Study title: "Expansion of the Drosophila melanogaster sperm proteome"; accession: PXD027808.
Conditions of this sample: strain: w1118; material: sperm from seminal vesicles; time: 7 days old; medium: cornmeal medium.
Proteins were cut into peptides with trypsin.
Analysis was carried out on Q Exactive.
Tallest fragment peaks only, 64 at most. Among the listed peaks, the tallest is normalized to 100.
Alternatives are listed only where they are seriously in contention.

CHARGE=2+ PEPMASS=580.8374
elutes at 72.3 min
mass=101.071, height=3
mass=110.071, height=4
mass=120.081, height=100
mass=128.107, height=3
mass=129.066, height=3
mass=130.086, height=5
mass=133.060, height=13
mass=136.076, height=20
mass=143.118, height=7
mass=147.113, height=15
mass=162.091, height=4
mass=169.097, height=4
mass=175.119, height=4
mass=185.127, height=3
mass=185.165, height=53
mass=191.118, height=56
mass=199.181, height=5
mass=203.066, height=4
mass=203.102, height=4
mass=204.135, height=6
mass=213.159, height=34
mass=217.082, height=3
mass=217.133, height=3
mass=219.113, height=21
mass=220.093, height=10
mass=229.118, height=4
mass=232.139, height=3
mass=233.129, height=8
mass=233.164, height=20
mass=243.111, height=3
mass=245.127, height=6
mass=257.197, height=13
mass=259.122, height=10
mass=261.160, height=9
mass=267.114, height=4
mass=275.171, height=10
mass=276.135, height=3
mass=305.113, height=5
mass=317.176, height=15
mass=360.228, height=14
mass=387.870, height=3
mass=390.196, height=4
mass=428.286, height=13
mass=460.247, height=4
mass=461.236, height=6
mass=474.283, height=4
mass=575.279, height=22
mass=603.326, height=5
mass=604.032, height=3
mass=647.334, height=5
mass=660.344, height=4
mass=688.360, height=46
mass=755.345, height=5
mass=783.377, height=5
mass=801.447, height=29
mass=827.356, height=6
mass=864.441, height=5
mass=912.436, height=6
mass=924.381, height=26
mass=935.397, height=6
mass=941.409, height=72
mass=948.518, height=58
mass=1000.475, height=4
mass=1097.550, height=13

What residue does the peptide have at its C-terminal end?
K, lysine.

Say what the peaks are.
120.081 = Imm-F, 948.518 = y9+, 185.165 = a2+, 688.360 = y7+, 213.159 = b2+, 801.447 = y8+, 575.279 = y6+, 233.164 = LF-CO internal, 147.113 = y1+, 360.228 = b3+, 275.171 = y3+, 261.160 = LF internal, 461.236 = y5+, 204.135 = y2+, 130.086 = y1-NH3+, 390.196 = y4+, 101.071 = AG-CO internal, 129.066 = AG internal

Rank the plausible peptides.
VLFLLNADAGK
Assignment confidence: 0.99
Another precursor seems to contribute: RFGLEGC[Carbamidomethyl]DIM[Oxidation]IPAIK, 3+, precursor 579.30. Ions: 428.286 = y4+, 474.283 = b4+, 603.326 = b5+, 660.344 = b6+